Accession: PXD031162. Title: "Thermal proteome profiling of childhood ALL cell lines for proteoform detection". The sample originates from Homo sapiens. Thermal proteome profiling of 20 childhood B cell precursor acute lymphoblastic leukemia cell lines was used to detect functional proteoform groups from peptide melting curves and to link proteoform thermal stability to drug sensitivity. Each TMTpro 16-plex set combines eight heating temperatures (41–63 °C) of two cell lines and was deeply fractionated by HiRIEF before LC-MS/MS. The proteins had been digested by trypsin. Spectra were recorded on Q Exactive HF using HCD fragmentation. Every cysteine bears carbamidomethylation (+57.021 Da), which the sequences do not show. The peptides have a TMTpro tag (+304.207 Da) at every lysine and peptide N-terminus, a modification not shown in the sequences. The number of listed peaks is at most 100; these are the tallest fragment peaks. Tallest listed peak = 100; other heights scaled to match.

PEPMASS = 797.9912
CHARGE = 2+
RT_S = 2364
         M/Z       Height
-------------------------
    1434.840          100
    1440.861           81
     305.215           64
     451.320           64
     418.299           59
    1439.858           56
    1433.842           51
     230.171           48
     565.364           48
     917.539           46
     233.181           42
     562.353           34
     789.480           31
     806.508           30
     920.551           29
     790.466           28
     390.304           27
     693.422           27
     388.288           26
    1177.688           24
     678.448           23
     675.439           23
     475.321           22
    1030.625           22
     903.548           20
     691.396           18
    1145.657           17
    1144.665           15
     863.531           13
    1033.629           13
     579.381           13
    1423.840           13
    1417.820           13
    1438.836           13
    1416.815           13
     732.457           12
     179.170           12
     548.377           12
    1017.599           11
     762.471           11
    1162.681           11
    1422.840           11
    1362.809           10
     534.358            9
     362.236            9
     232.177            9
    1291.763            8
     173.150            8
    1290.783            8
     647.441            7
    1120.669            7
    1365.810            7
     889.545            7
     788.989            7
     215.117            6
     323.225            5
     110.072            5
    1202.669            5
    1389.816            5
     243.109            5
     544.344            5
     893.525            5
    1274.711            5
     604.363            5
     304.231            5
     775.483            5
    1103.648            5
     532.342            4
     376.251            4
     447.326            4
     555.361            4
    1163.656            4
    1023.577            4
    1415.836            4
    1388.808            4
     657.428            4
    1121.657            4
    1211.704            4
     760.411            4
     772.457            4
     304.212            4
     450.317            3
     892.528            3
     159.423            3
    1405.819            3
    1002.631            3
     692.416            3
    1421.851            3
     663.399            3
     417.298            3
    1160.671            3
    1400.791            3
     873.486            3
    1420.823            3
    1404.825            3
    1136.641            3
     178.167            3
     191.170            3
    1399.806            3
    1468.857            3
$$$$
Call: LGSLGGQINK
How sure: 99%
Modifications: only the fixed ones; Molecular formula: C58[13C]14H125N15[15N]4O20; Precursor error: -1.3 ppm; Matched intensity: 44%; Backbone bonds with an ion: 9 of 9; Organism: Homo sapiens; Measured neutral mass: 1593.968 Da; Cleavage: one end was not made by the enzyme; Stretches of unproven order: none
What each peak is: 243.109 -> internal GGQ | 305.215 -> whole tag | 390.304 -> a(1) | 418.299 -> b(1) | 447.326 -> a(2) | 451.320 -> y(1) | 475.321 -> b(2) | 534.358 -> a(3) | 544.344 -> b(3)-H2O | 562.353 -> b(3) | 565.364 -> y(2) | 647.441 -> a(4) | 657.428 -> b(4)-H2O | 675.439 -> b(4) | 678.448 -> y(3) | 732.457 -> b(5) | 788.989 -> precursor-H2O²⁺ | 789.480 -> b(6) | 806.508 -> y(4) | 863.531 -> y(5) | 889.545 -> a(7) | 917.539 -> b(7) | 920.551 -> y(6) | 1002.631 -> a(8) | 1030.625 -> b(8) | 1033.629 -> y(7) | 1103.648 -> y(8)-NH3 | 1120.669 -> y(8) | 1144.665 -> b(9) | 1160.671 -> y(9)-NH3 | 1177.688 -> y(9)